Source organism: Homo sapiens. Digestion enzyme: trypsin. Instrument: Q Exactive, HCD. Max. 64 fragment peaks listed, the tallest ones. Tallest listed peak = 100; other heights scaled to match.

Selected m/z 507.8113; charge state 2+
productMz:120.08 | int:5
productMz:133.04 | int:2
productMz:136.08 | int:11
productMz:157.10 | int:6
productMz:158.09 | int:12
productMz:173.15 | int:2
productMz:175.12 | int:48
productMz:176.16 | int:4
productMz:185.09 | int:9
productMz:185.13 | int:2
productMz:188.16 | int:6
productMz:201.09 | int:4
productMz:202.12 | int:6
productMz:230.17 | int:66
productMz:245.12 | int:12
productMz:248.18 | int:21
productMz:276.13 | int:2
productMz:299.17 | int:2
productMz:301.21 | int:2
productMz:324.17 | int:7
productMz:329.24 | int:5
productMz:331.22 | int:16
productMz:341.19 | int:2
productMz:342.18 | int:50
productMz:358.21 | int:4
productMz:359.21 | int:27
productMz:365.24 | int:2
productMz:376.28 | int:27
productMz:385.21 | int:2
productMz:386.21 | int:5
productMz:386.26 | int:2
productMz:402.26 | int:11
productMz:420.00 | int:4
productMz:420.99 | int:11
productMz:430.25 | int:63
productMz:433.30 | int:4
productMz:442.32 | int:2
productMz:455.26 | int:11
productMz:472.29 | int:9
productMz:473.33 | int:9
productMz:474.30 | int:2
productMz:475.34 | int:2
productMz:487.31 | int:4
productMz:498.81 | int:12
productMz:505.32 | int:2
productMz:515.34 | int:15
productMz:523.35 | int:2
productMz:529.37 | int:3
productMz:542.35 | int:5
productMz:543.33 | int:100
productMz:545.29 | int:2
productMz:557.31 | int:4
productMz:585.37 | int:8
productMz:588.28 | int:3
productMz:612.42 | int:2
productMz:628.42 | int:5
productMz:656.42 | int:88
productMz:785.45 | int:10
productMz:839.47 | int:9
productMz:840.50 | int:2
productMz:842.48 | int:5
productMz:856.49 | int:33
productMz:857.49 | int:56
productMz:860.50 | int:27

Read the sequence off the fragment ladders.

Precursor m/z = 507.8113, charge = 2+, neutral mass = 1013.608 Da.

Beginning at water plus a proton (19.018), read the y ions from the C-terminus:
y1 175.12: +156.10 = R
y 472.29: +297.17 = an unread stretch
y 585.37: +113.08 = L/I
Gap between the last y ion and the whole peptide (MH+): 429.25 = possibly A + E, after taking off the terminal +229.16 (order not shown)

b fragments, read from the N-terminus, starting with one proton (1.007):
b1 359.21: +358.20 = E with the terminal +229.16
b2 430.25: +71.04 = A
b3 543.33: +113.08 = L/I
b4 656.42: +113.09 = L/I
b6 840.50: +184.08 = possibly P + S (order not shown)
The whole peptide (MH+ - H2O) lies 156.10 above the last b ion, matching R

These singly charged ions give only part of the sequence: (+229.16)-EALL<184.08>R. I and L are not distinguished.

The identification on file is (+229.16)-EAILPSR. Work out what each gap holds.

PS weighs 184.085, for the gap of 184.08.
Peptide mass: 1013.607 Da (calculated).

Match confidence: 90%
Annotation: internal PS-CO 157.10, y1-NH3 158.09, y1 175.12, internal PS 185.09, internal AI 185.13, tag ion 230.17, y2-NH3 245.12, a1 331.22, y3-H2O 341.19, y3-NH3 342.18, b1 359.21, a2 402.26, b2 430.25, y4-NH3 455.26, y4 472.29, precursor-H2O^2 498.81, a3 515.34, b3 543.33, y5 585.37, a4 628.42, b4 656.42, b6 840.50